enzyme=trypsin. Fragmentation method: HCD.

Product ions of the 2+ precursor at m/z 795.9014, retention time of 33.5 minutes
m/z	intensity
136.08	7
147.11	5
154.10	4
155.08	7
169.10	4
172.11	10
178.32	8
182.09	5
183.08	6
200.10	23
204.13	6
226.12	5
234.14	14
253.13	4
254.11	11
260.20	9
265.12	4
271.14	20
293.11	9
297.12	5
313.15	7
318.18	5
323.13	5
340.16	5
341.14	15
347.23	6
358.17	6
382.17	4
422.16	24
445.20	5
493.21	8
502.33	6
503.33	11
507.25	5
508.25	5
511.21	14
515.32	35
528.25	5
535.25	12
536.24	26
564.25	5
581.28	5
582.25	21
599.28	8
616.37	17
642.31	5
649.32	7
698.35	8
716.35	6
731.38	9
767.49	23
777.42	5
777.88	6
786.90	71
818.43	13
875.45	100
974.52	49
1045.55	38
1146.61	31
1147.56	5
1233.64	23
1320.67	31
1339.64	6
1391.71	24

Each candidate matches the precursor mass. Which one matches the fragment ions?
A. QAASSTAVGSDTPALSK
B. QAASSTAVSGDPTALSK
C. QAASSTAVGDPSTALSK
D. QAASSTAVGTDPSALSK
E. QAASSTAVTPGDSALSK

Option A.

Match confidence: confident
Interpreted peaks: y1 (147.11) | y2 (234.14) | y3 (347.23) | y5 (515.32) | y6 (616.37) | y7 (731.38) | y8 (818.43) | y9 (875.45) | y10 (974.52) | y11 (1045.55) | y12 (1146.61) | y13 (1233.64) | y14 (1320.67) | y15 (1391.71) | b2 (200.10) | b3 (271.14) | b4 (358.17) | b5 (445.20) | b8 (716.35) | b2-18 (182.09) | b2-17 (183.08) | b3-18 (253.13) | b3-17 (254.11) | b4-18 (340.16) | b4-17 (341.14) | b6-18 (528.25) | b7-18 (599.28) | b8-18 (698.35) | b15-18 (1339.64) | a2 (172.11) | precursor-18^2+ (786.90)